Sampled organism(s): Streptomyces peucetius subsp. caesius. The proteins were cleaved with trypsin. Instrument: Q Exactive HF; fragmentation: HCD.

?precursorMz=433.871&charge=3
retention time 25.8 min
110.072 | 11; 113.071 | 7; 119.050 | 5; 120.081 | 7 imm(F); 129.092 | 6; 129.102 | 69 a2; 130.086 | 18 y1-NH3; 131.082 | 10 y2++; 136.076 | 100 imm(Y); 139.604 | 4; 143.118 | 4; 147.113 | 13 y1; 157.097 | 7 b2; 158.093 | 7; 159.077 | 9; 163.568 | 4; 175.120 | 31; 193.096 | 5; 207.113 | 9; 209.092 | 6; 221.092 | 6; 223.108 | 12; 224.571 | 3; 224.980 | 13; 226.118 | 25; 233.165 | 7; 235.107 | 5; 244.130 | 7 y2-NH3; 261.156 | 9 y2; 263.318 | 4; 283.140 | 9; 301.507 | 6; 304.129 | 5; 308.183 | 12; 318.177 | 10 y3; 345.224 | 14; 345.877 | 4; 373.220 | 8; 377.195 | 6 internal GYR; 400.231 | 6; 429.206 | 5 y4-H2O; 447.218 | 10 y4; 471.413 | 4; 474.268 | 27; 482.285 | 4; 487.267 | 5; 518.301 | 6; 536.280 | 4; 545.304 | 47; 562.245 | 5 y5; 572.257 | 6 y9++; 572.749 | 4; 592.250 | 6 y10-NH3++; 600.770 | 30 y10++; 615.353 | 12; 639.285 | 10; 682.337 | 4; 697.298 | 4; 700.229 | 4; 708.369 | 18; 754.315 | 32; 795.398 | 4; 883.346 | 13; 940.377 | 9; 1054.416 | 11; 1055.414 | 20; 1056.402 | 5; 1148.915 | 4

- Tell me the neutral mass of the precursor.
  Neutral mass = 3 × (m/z − 1.00728) = 1298.591 Da.

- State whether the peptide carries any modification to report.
  Nope.

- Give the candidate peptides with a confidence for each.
  1) VGYRFDDEGNK (prob. 0.99)
Likely also present: ASYAELGR (2+), giving b2 159.077, y1 175.120, y3 345.224, y4 474.268, y5 545.304, y6 708.369, y7 795.398